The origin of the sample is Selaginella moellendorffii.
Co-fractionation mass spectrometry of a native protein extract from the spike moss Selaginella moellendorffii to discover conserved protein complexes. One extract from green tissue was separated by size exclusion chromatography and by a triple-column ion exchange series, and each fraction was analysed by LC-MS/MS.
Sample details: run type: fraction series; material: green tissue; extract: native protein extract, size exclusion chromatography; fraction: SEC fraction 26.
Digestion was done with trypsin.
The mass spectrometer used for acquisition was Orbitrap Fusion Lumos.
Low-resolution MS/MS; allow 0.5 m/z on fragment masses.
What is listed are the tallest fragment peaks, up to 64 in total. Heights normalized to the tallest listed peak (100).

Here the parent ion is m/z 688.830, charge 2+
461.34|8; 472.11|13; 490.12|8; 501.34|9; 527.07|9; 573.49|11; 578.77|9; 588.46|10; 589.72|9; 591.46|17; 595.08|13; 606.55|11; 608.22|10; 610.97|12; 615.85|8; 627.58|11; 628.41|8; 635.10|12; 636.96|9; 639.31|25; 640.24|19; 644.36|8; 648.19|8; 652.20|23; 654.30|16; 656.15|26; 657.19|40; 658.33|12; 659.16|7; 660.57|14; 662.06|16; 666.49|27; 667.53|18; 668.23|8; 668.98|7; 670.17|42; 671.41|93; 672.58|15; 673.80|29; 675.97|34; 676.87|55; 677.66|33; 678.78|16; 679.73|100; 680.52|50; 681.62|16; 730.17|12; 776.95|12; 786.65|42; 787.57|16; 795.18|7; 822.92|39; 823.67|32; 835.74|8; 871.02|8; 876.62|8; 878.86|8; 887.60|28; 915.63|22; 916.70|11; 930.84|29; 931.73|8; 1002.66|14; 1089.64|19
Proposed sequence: TSVSDTPTSPGEAK [0.99]
Modified residues: none
Theoretical neutral mass: 1375.6467 Da
Share of listed intensity explained: 23%
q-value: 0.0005
From protein: FK506-binding protein (SELMODRAFT_428238, D8T268)
Protein positions: 215-228
Organism: Selaginella moellendorffii
Measured neutral mass: 1375.645 Da
Residues whose order the peaks leave open: T1-S2, P7-T8, P10-K14
Fragment annotation:
461.34|8 [?]; 472.11|13 [?]; 490.12|8 [b5+]; 501.34|9 [y5+]; 527.07|9 [?]; 573.49|11 [b6-H2O+]; 578.77|9 [?]; 588.46|10 [y6+]; 589.72|9 [?]; 591.46|17 [b6+]; 595.08|13 [y12++]; 606.55|11 [?]; 608.22|10 [?]; 610.97|12 [?]; 615.85|8 [?]; 627.58|11 [?]; 628.41|8 [?]; 635.10|12 [?]; 636.96|9 [?]; 639.31|25 [?]; 640.24|19 [?]; 644.36|8 [?]; 648.19|8 [?]; 652.20|23 [?]; 654.30|16 [?]; 656.15|26 [?]; 657.19|40 [?]; 658.33|12 [?]; 659.16|7 [?]; 660.57|14 [?]; 662.06|16 [?]; 666.49|27 [?]; 667.53|18 [?]; 668.23|8 [?]; 668.98|7 [?]; 670.17|42 [?]; 671.41|93 [?]; 672.58|15 [?]; 673.80|29 [?]; 675.97|34 [?]; 676.87|55 [?]; 677.66|33 [?]; 678.78|16 [?]; 679.73|100 [parent-H2O++]; 680.52|50 [?]; 681.62|16 [?]; 730.17|12 [?]; 776.95|12 [?]; 786.65|42 [y8+]; 787.57|16 [y8+ isotope]; 795.18|7 [?]; 822.92|39 [?]; 823.67|32 [?]; 835.74|8 [?]; 871.02|8 [?]; 876.62|8 [b9+]; 878.86|8 [?]; 887.60|28 [y9+]; 915.63|22 [?]; 916.70|11 [?]; 930.84|29 [?]; 931.73|8 [?]; 1002.66|14 [y10+]; 1089.64|19 [y11+]